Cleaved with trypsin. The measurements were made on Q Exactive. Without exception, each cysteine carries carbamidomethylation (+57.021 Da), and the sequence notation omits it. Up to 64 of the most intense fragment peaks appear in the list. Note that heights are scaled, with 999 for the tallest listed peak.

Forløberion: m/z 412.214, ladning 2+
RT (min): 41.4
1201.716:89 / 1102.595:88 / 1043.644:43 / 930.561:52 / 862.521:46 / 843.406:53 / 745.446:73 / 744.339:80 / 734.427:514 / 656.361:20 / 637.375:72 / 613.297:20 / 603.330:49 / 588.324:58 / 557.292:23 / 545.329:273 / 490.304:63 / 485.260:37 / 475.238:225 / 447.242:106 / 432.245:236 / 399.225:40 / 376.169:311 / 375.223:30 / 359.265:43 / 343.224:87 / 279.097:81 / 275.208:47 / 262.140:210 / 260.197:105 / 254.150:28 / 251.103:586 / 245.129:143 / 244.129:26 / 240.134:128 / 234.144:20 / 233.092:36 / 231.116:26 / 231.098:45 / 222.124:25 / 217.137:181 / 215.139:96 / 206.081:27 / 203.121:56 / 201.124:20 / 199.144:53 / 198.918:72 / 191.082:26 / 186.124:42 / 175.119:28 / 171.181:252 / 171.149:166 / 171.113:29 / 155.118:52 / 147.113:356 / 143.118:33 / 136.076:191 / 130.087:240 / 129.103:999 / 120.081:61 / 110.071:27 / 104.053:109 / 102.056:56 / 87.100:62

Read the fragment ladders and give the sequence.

Precursor m/z = 412.214, charge = 2+, neutral mass = 822.413 Da.

For the y series, read from the C-terminus and start from water plus a proton (19.018):
y1 147.113: +128.095 = K
y2 262.140: +115.027 = D
y3 375.223: +113.083 = L/I
y4 432.245: +57.022 = G
y5 545.329: +113.084 = L/I
Intact peptide (MH+) less the final y ion: 278.09 = a gap (could be D + Y, or F + M, or M + M(+15.99), in either order)

These steps get as far as {278.09}LGLDK, leaving the gaps open. Any L could be I.

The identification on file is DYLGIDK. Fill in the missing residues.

278.09: DY, 278.090 by calculation
Calculated mass 822.412 Da; observed 822.413 Da.

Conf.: confident
Fragment annotation: 147.11 = y1, 262.14 = y2, 375.22 = y3, 432.25 = y4, 545.33 = y5, 279.10 = b2, 129.10 = y1-H2O, 130.09 = y1-NH3, 244.13 = y2-H2O, 251.10 = a2, 399.23 = int(LGID), 136.08 = imm Y
Likely co-fragmented peptide: IEEKPFMVIK/3 at m/z 411.90, with 260.20 = y2, 359.27 = y3, 490.30 = y4, 637.38 = y5, 734.43 = y6, 862.52 = y7